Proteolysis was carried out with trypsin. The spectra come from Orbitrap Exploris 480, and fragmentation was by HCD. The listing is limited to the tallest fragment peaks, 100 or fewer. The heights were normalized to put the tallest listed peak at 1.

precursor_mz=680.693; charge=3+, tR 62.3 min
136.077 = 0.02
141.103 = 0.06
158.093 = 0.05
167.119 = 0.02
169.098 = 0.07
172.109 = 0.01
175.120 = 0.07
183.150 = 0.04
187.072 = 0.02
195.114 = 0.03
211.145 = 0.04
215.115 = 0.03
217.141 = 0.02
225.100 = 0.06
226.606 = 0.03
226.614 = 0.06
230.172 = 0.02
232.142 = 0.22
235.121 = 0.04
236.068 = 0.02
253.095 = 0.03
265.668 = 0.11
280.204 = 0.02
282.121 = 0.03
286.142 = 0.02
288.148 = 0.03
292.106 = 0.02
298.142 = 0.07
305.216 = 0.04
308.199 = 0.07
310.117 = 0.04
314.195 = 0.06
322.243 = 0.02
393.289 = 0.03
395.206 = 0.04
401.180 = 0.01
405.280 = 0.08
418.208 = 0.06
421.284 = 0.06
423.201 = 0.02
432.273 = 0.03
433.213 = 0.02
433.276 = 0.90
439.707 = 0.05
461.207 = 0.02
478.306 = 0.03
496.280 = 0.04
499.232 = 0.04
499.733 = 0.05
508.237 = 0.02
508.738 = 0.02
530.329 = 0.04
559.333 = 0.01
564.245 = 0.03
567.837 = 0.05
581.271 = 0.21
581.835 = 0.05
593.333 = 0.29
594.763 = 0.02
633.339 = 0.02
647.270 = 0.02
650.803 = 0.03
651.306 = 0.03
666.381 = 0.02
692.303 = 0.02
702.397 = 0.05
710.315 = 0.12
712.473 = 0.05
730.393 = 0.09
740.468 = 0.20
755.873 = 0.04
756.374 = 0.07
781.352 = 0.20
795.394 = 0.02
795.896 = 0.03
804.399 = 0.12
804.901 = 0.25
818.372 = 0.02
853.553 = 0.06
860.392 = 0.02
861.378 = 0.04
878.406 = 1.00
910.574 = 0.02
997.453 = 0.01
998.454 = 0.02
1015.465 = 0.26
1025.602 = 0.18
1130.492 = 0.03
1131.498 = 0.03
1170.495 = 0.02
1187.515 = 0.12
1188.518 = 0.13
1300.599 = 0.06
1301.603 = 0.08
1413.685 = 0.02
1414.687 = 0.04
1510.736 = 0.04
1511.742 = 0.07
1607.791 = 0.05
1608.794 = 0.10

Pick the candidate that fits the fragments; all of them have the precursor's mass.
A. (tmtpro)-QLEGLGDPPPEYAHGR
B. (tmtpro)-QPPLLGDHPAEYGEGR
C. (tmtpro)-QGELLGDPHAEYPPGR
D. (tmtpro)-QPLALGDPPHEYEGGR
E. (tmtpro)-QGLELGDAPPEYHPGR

(B)
Matched b and y ions per candidate: 5 for A, 26 for B, 5 for C, 12 for D and 5 for E.

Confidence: 0.99
Marked peaks:
136.08 → Imm-Y
141.10 → internal PA-28
158.09 → y1-17
167.12 → internal PP-28
169.10 → internal PA
175.12 → y1
183.15 → internal PL-28
187.07 → internal GE
195.11 → internal PP
211.15 → internal PL
215.12 → y2-17
225.10 → internal DH-28
232.14 → y2
235.12 → internal HP
253.10 → internal DH
286.14 → internal LGD
298.14 → internal PAE
305.22 → whole tag
308.20 → internal PPL
310.12 → internal GDH
401.18 → y4-17
405.28 → a1
418.21 → y4
421.28 → internal PPLL
423.20 → internal LGDH
433.28 → b1
439.71 → y8^2+
461.21 → internal PAEY
478.31 → internal PPLLG
496.28 → internal PLLGD
499.23 → y9-18^2+
499.73 → y9-18^2+ iso1
508.24 → y9^2+
530.33 → b2
564.25 → y5-17
581.27 → y5
581.84 → b8^2+
593.33 → internal PPLLGD
633.34 → internal PLLGDH
647.27 → internal PAEYGE
650.80 → y12^2+
651.31 → y12^2+ iso1
692.30 → y6-18
710.32 → y6
712.47 → a4
740.47 → b4
755.87 → y14^2+
756.37 → y14^2+ iso1
781.35 → y7
795.39 → y15-18^2+
804.40 → y15^2+
853.55 → b5
860.39 → y8-18
861.38 → y8-17
878.41 → y8
910.57 → b6
997.45 → y9-18
998.45 → y9-18 iso1
1015.47 → y9
1025.60 → b7
1130.49 → y10
1131.50 → y10 iso1
1170.50 → y11-17
1187.52 → y11
1188.52 → y11 iso1
1300.60 → y12
1301.60 → y12 iso1
1413.69 → y13
1510.74 → y14
1511.74 → y14 iso1
1607.79 → y15